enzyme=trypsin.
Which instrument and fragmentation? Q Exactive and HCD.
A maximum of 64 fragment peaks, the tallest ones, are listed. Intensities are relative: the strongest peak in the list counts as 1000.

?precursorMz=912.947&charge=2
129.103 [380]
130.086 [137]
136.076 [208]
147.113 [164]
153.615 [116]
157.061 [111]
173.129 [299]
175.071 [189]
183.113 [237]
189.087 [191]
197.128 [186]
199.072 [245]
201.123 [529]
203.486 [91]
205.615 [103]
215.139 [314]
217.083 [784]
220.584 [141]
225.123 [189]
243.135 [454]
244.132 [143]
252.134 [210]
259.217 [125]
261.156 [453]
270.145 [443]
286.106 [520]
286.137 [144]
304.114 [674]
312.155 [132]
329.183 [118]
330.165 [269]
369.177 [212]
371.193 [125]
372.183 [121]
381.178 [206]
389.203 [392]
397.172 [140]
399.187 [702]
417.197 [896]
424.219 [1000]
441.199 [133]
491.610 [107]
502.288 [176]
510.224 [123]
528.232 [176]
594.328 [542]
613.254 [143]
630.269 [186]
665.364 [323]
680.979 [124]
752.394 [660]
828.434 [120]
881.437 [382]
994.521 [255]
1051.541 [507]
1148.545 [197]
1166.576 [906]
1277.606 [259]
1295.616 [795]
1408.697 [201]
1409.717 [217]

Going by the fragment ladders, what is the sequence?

The precursor is at m/z 912.947, its charge is 2+, and its neutral mass is 1823.879 Da.

Start at 19.018 (water plus a proton) and follow the y series from the C-terminus:
y1 147.113: +128.095 = K
y2 261.156: +114.043 = N
y3 424.219: +163.063 = Y
y5 594.328: +170.109 = tentatively A + V, or G + L/I, order unknown
y6 665.364: +71.036 = A
y7 752.394: +87.030 = S
y8 881.437: +129.043 = E
y9 994.521: +113.084 = L/I
y10 1051.541: +57.020 = G
y11 1166.576: +115.035 = possibly D
y12 1295.616: +129.040 = E
y13 1408.697: +113.081 = L/I
From the final y ion to the whole peptide (MH+): 416.19 = an open gap

In the b series, reading runs from the N-terminus and begins at a proton (1.007):
b2 201.123: +200.116 = tentatively L/I + S, or T + V, order unknown
b4 417.197: +216.074 = tentatively D + T, or E + S, order unknown

Sequence with mass gaps: (200.116 Da)(216.074 Da)LE(115.035 Da)GLESA(170.109 Da)YNK. Mass does not tell L from I, so L stands for either.

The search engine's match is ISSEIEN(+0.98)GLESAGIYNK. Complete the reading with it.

IS weighs 200.116, for the gap of 200.116.
SE weighs 216.075, for the gap of 216.074.
N(+0.98) weighs 115.027, for the gap of 115.035.
GI weighs 170.106, for the gap of 170.109.
Peptide mass: 1823.879 Da (calculated).

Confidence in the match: firm, 99%
Peak assignments: 424.22 (y3) | 1166.58 (y11) | 417.20 (b4) | 1295.62 (y12) | 217.08 (int SE) | 399.19 (b4-H2O) | 304.11 (int SSE) | 752.39 (y7) | 594.33 (y5) | 201.12 (b2) | 286.11 (int SSE-H2O) | 1051.54 (y10) | 243.14 (int EI) | 261.16 (y2) | 270.15 (b3-H2O) | 389.20 (a4) | 881.44 (y8) | 129.10 (y1-H2O) | 665.36 (y6) | 215.14 (int EI-CO) | 173.13 (a2) | 330.17 (int SEI) | 1277.61 (y12-H2O) | 994.52 (y9) | 199.07 (int SE-H2O) | 183.11 (b2-H2O) | 136.08 (immonium Y) | 1408.70 (y13) | 189.09 (int SE-CO) | 175.07 (int SS) | 225.12 (int EI-H2O) | 147.11 (y1) | 244.13 (y2-NH3) | 130.09 (y1-NH3) | 312.16 (int SEI-H2O) | 329.18 (int SAGI) | 157.06 (int SS-H2O)